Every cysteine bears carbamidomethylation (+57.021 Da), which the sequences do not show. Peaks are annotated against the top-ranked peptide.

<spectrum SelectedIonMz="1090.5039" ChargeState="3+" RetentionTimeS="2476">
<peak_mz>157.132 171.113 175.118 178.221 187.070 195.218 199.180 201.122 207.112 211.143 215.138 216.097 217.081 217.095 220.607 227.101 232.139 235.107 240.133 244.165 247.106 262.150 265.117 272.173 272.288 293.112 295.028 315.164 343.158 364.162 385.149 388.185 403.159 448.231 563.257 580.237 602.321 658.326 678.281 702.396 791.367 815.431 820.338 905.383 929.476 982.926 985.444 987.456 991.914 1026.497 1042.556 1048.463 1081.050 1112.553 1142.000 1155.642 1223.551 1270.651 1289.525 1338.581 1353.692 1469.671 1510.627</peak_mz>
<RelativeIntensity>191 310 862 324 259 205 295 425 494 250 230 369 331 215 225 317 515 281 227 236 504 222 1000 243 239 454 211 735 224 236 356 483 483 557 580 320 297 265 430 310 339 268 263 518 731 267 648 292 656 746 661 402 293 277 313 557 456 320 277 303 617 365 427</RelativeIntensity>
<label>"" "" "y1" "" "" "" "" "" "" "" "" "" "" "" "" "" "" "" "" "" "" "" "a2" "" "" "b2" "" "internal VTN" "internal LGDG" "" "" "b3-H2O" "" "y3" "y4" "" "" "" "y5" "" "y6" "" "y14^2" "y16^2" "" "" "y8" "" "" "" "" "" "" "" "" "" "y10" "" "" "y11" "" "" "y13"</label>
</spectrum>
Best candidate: EYLGVTNVIWLGDGIEGDDTHGHIDDLCR, highly likely
Mods: only the fixed ones; Formula: C141H213N39O49S; Calculated mass: 3268.5095 Da; Precursor error: -6.0 ppm; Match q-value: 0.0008; Protein: Agmatine deiminase (Fjoh_3413, A5FED9); Protein positions: 195-223; Species: Flavobacterium johnsoniae; Observed mass: 3268.490 Da; Order not fixed by the main ion series: E1-Y2, L3-D13, G14-I15, G17-D18, T20-H21, G22-H23, L27-C28
Probable co-eluting peptide: EGFSFFNTDPEHTDKVM[+15.9949]DILNNVQLEGR, 3+, precursor 1090.17. Ions: 187.070 -> b2, 232.139 -> y2, 602.321 -> y5, 815.431 -> y7, 929.476 -> y8, 1042.556 -> y9, 1155.642 -> y10

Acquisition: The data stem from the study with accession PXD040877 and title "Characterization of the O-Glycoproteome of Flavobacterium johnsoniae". The sample material stems from Flavobacterium johnsoniae UW101. Sample details: strain: UW101; material: soluble fraction; extract: SDS-PAGE gel bands, trypsin digest. The enzyme used for digestion was trypsin. Mass spectrometer used: Orbitrap Fusion Lumos.